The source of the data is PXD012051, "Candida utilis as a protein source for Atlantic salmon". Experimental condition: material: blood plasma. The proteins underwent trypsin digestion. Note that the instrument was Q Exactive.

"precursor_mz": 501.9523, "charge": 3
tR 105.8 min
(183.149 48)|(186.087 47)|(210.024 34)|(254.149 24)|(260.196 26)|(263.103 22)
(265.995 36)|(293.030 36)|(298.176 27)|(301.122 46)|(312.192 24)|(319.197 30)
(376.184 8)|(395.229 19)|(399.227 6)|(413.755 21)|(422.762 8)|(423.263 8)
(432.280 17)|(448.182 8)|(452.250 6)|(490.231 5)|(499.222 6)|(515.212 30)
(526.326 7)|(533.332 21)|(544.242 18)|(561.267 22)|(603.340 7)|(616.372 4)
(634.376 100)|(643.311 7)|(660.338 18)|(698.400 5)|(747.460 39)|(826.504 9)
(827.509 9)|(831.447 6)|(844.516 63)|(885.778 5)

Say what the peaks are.
186.09 (b(2)), 263.10 (DF internal), 312.19 (PLT internal), 319.20 (y(3)), 376.18 (LDF internal), 413.76 (y(8)-H2O^2), 422.76 (y(8)^2), 423.26 (y(8)^2 13C), 432.28 (y(4)), 490.23 (NLDF internal), 526.33 (PLTTL internal), 533.33 (y(5)), 544.24 (b(5)-NH3), 561.27 (b(5)), 603.34 (y(11)^2), 616.37 (y(6)-H2O), 634.38 (y(6)), 643.31 (b(6)-NH3), 660.34 (b(6)), 747.46 (y(7)), 826.50 (y(8)-H2O), 827.51 (y(8)-H2O 13C), 844.52 (y(8))

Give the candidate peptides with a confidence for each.
ANLDFVPLTTLTAK
Probability: 99%
Lower-ranked matches: n/a

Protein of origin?
Apolipoprotein B-100 (apoba, A0A1S3SQ44), residues 3523 to 3536.